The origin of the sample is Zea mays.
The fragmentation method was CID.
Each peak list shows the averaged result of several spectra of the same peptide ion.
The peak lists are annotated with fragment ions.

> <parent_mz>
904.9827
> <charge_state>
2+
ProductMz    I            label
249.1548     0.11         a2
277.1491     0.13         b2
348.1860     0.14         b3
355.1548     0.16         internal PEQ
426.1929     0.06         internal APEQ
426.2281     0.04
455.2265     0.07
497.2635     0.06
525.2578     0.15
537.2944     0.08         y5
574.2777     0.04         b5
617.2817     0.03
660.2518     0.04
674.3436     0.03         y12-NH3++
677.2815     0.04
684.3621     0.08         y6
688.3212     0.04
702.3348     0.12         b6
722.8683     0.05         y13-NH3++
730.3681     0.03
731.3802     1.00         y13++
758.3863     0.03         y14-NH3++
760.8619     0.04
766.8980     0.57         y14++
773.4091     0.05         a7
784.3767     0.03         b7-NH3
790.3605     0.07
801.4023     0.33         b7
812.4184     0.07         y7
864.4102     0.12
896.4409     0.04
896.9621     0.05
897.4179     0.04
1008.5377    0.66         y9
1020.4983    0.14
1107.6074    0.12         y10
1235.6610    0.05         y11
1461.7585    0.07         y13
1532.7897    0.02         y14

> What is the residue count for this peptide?
16 amino acid residues.

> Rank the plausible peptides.
- YIAPEQVPVQFGGLYK 0.99

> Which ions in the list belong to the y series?
y5, y6, y7, y9, y10, y11, y13 and y14.

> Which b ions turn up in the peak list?
b2, b3, b5, b6 and b7.